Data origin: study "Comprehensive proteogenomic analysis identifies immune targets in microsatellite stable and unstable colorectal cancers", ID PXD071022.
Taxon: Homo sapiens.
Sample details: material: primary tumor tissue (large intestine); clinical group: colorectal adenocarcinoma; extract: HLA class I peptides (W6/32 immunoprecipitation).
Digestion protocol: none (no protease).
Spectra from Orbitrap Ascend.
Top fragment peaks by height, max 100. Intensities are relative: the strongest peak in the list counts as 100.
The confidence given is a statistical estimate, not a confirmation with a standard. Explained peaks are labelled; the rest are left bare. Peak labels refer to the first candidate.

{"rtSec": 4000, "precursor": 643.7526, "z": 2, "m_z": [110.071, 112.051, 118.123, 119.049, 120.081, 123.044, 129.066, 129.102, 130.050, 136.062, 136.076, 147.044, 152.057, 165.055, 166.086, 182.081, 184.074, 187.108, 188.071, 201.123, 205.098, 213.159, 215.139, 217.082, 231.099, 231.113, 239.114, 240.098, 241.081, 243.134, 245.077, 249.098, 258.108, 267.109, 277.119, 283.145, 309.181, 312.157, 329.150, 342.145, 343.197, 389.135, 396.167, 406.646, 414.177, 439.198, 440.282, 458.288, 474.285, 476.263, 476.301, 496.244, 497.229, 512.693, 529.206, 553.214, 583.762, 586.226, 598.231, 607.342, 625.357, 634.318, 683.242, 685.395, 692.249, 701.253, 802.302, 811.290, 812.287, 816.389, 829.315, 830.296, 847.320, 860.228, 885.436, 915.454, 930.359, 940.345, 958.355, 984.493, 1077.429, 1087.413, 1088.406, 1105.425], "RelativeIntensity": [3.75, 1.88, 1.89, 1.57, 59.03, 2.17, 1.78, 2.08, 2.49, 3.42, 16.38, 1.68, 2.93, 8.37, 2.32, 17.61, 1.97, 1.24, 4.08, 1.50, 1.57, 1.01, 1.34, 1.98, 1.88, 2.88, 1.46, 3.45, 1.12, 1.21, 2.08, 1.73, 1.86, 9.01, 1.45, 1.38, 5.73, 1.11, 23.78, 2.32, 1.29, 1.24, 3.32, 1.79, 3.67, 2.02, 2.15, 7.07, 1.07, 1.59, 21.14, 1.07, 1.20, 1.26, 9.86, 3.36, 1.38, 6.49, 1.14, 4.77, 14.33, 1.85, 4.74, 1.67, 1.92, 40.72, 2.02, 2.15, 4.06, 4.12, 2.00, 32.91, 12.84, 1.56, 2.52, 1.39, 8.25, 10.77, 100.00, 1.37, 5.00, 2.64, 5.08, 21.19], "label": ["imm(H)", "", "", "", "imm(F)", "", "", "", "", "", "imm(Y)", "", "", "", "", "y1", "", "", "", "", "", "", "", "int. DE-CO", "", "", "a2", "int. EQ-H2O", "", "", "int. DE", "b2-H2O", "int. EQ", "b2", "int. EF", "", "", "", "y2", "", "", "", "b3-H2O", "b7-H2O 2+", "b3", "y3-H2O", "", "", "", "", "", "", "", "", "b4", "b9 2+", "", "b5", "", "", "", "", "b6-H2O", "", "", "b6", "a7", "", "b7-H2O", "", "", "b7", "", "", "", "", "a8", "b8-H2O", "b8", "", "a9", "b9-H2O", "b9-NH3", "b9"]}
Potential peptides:
- HEFDGDEQFY (0.99)
Mods: none
Molecular formula: C58H71N13O21
Calculated mass: 1285.4887 Da
Precursor mass error: +1.5 ppm
Backbone bonds with an ion: 8 of 9
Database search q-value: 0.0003
Source protein: HLA class II histocompatibility antigen, DQ alpha 1 chain (HLA-DQA1, P01909)
Location: 50-59
Neutral mass: 1285.491 Da
Residues the ladder does not order: H1-E2